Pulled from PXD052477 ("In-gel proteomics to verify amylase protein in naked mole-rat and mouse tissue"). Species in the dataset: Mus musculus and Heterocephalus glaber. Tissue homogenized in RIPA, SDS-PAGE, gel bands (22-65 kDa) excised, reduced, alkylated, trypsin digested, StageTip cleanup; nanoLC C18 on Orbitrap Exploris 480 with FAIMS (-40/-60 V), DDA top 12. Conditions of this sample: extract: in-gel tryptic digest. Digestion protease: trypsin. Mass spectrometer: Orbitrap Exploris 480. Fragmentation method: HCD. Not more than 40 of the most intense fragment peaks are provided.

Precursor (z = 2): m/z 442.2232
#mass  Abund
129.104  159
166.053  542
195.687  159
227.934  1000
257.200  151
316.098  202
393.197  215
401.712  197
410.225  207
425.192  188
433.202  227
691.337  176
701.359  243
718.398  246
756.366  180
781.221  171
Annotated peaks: 166.053 (y1) | 718.398 (b6) | 701.359 (b6-NH3) | 410.225 (prec-CH4SO²⁺) | 691.337 (y6-CH4SO) | 257.200 (b2)
Leading candidate: KKEFGQM(ox) [90%]
Mods: oxidation on M7
Explained intensity: 37%
Bonds covered: 2 of 6
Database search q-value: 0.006
Organism: Heterocephalus glaber
Residues whose order the peaks leave open: E3-Q6